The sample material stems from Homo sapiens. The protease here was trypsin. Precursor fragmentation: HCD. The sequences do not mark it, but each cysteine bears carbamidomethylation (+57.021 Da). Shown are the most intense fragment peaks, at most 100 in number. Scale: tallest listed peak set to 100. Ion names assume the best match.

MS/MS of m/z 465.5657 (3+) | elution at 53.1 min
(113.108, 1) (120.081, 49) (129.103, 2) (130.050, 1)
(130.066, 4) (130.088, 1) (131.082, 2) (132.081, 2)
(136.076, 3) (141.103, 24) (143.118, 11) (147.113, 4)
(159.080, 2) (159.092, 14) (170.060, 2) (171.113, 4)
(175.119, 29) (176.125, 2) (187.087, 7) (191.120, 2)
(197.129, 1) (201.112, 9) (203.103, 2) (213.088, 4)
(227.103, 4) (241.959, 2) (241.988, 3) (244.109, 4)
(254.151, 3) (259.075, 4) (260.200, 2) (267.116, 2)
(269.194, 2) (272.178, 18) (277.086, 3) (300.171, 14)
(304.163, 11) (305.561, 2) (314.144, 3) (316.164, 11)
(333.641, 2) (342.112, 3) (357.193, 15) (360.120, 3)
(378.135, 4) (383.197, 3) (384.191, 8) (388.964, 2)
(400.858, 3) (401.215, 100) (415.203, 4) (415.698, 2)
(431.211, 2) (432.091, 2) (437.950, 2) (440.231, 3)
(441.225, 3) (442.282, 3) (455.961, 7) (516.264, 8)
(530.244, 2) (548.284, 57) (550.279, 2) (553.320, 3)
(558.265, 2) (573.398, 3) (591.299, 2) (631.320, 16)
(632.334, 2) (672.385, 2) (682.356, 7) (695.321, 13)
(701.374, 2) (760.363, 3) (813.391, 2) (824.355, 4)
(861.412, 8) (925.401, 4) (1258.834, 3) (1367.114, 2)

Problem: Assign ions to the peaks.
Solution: 175.119 = y1; 304.163 = y2; 401.215 = y3; 201.112 = y3++; 548.284 = y4; 695.321 = y5; 824.355 = y6; 925.401 = y7; 300.171 = b2; 357.193 = b3; 384.191 = y3-NH3; 631.320 = y5-CH4SO; 760.363 = y6-CH4SO; 861.412 = y7-CH4SO; 553.320 = b5-H2O; 682.356 = b6-H2O; 272.178 = a2; 143.118 = internal GL-CO; 171.113 = internal GL; 227.103 = internal PE; 244.109 = internal WG; 259.075 = internal EM[+15.9949]-H2O; 277.086 = internal EM[+15.9949]; 360.120 = internal TEM[+15.9949]-H2O; 378.135 = internal TEM[+15.9949]; 120.081 = immonium F; 159.092 = immonium W

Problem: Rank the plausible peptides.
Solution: LWGLTEM[+15.9949]FPER
Confidence: 99%

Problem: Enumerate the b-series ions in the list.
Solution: b2 and b3.

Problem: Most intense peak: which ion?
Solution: m/z 401.215 is y3: the last 3 residues (PER), charge 1+.

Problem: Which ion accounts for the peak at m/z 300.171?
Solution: m/z: 300.171 | Ion: b2 | Description: the first 2 residues (LW), charge 1+

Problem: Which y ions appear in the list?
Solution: y1, y2, y3, y4, y5, y6 and y7.